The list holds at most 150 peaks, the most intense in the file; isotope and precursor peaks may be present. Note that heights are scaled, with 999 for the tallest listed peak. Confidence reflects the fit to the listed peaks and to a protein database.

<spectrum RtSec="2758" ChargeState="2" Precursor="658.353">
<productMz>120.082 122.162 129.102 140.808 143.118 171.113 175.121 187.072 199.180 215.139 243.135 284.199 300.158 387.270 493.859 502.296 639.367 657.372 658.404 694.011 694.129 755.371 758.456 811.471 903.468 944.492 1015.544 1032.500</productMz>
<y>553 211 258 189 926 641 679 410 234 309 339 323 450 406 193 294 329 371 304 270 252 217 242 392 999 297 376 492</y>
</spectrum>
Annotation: 175.121 y1 +R, 387.270 y3 +VL, 502.296 y4 +D, 639.367 y5 +H, 903.468 y7 +TY, 1032.500 y8 +E, 171.113 b2 +GL, 284.199 b3 +L, 143.118 a2, 215.139 internal-LE-28, 243.135 internal-LE
Putative peptide: GLLETYHDVLR
Posterior probability: 0.99
Modified residues: none
Molecular formula: C59H94N16O18
Intensity explained: 52%
Backbone bonds with an ion: 7 of 10
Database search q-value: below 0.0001
Protein match: Phosphoglycerate kinase (pgk, P9WID1)
Protein's organism: Mycobacterium tuberculosis
Order taken from the database: G1-L2, T5-Y6, V9-L10

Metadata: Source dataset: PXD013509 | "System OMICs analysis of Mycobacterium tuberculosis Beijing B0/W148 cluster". organism=Mycobacterium tuberculosis. Experimental condition: material: cells; medium: Middlebrook 7H9 with OADC; extract: whole-cell lysate, in-gel trypsin digest. Protein digestion was performed with trypsin. Measurements were performed with Q Exactive as the instrument.